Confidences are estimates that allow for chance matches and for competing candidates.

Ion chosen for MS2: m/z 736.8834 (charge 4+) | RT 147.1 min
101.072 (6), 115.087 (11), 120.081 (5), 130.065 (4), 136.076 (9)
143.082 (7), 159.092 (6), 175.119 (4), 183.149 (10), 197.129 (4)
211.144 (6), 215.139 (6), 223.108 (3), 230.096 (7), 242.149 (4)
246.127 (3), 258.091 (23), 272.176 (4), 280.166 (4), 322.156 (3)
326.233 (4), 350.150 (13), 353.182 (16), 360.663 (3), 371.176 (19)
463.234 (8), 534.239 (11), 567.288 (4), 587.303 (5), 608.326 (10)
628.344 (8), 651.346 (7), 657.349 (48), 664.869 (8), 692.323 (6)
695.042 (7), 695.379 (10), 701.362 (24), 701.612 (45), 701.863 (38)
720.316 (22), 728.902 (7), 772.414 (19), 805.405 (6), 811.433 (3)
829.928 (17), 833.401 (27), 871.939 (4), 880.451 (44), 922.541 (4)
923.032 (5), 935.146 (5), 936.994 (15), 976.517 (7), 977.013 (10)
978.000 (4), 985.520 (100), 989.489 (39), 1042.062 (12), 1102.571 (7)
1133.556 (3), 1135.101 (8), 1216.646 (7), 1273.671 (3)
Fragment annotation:
  101.072 Imm-Q
  115.087 a2
  136.076 Imm-Y
  143.082 b2
  159.092 Imm-W
  175.119 y1
  183.149 internal LP-CO
  197.129 internal LT-H2O
  211.144 internal LP
  215.139 internal LT
  230.096 internal PC[Carbamidomethyl]-CO
  242.149 internal QI
  258.091 internal PC[Carbamidomethyl]
  322.156 internal YW-CO
  350.150 internal YW
  371.176 internal PC[Carbamidomethyl]I
  463.234 internal IYW
  534.239 internal PC[Carbamidomethyl]IY
  587.303 y15^3
  608.326 y10^2
  657.349 y17^3
  664.869 y11^2
  695.042 y18^3
  695.379 y18^3+i
  701.362 y23^4
  701.612 y23^4+i
  701.863 y23^4+2i
  720.316 internal PC[Carbamidomethyl]IYW
  728.902 y12^2
  772.414 y13^2
  811.433 y20^3
  829.928 y14^2
  833.401 internal PC[Carbamidomethyl]IYWL
  871.939 y15-NH3^2
  880.451 y15^2
  936.994 y16^2
  976.517 y17-H2O^2
  977.013 y17-NH3^2
  985.520 y17^2
  1042.062 y18^2
  1135.101 y19^2
ID: AAPC[Carbamidomethyl]IYWLPLTDSQIVQKEAERAER
Probability correct: 0.99
Calculated mass: 2943.4913 Da
Error: +4.5 ppm
Protein match: Apoptotic chromatin condensation inducer in the nucleus (ACIN1, Q9UKV3)
Residues: 1220-1244
Organism: Homo sapiens

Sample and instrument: Sample species: Homo sapiens. Conditions of this sample: material: prostate tissue, FFPE radical prostatectomy; extract: whole cell protein extract, FASP digest; method: super-SILAC spike-in, SAX fractionation, Q Exactive. The peptides result from digestion with trypsin. The peptide ions were fragmented by HCD.